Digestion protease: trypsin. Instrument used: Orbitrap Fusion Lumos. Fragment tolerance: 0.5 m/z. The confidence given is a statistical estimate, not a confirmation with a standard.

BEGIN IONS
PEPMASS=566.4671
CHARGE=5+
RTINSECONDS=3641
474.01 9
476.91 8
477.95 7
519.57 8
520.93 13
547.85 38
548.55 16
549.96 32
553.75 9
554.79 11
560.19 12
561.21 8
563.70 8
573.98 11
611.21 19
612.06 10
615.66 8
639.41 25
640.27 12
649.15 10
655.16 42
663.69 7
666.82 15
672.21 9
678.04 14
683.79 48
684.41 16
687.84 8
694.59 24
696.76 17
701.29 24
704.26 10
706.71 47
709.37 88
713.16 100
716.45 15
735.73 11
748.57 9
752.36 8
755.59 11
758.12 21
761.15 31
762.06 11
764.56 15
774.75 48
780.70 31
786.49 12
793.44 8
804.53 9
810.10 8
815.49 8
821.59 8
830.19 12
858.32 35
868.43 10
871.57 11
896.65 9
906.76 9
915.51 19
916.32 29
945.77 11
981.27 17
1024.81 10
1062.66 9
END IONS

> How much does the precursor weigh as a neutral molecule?
2827.299 Da = 5 × (m/z − 1.00728).

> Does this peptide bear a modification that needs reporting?
None.

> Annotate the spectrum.
655.16,b12^2
858.32,y15^2
761.15,y13^2
915.51,y16^2
1024.81,y18^2
868.43,b8
821.59,y7
810.10,b22^3

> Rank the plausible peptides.
1. RMTSAFSSMDGHEDGRELDFSALLR, almost certain, 99%

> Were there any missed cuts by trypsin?
After R1 and R16; 2 in total.

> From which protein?
Myosin-binding protein C, cardiac-type (MYBPC3, A0ABM5F9V1), residues 289 to 313.

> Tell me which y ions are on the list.
y7, y13, y15, y16 and y18.